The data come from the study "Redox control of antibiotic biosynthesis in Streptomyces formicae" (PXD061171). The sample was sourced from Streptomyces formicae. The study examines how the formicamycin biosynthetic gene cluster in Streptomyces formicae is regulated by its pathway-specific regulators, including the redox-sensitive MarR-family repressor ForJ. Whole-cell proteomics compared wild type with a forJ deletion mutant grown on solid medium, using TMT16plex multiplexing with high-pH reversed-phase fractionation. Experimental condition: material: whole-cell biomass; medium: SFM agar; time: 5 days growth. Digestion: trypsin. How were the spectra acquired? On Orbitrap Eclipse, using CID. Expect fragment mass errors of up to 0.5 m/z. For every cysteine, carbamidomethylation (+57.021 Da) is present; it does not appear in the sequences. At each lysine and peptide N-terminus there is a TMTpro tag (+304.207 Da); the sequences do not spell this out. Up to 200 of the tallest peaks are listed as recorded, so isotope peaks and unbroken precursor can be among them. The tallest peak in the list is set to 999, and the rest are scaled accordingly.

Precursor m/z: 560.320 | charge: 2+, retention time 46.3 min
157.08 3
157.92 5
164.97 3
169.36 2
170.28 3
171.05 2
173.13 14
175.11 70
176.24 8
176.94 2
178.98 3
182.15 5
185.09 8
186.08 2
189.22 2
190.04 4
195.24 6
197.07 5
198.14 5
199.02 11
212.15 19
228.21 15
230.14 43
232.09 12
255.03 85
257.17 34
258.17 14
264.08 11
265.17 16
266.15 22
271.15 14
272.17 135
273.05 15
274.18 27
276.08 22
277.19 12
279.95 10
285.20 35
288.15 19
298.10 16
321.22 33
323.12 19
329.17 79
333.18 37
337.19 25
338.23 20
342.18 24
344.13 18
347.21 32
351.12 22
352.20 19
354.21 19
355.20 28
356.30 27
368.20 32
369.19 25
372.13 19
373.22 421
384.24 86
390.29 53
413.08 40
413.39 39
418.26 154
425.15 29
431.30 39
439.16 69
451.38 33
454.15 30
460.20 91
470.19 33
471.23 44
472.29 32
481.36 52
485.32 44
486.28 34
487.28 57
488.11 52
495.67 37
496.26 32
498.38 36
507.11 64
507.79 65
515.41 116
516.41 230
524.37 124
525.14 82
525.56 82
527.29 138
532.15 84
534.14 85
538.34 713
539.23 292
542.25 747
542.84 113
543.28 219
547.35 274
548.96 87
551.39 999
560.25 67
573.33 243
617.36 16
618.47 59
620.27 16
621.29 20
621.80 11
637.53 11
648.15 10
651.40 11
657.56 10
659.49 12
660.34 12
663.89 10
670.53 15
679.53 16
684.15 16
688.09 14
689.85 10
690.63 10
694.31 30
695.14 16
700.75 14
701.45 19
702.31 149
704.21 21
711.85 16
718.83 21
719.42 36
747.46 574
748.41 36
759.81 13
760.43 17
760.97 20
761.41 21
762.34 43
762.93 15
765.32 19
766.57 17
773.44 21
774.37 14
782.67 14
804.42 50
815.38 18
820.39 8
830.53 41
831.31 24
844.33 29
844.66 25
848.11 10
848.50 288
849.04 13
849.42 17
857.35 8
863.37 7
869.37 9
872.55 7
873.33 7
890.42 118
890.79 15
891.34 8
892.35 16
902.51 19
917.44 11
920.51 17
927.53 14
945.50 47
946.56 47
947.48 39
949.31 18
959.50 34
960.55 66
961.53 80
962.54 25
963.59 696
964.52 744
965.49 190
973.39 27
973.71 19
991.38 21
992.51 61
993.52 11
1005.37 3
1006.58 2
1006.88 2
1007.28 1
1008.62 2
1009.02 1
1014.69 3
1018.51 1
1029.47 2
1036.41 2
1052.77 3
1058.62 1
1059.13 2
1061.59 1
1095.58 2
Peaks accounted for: 175.11 [y1 +R]; 272.17 [y2 +P]; 373.22 [y3 +T]; 573.33 [y5 +AE]; 702.31 [y6 +E]; 418.26 [b1 +I]; 547.35 [b2 +E]; 618.47 [b3 +A]; 747.46 [b4 +E]; 848.50 [b5 +T]; 945.50 [b6 +P]; 355.20 [y3-H2O]; 830.53 [b5-H2O]; 390.29 [a1]; 719.42 [a4]; 551.39 [precursor-H2O(2+)]; 748.41 [b4 iso1]
Best match: IEAETPR
Confidence in the match: very high
Modified residues: only the fixed ones
Elemental formula: C42[13C]7H83N11[15N]2O16
Monoisotopic mass: 1118.6256 Da
Explained intensity: 30%
From protein: PKS cyclase/dehydratase (KY5_6666c, A0A291QJP1)
Residues whose order the peaks leave open: none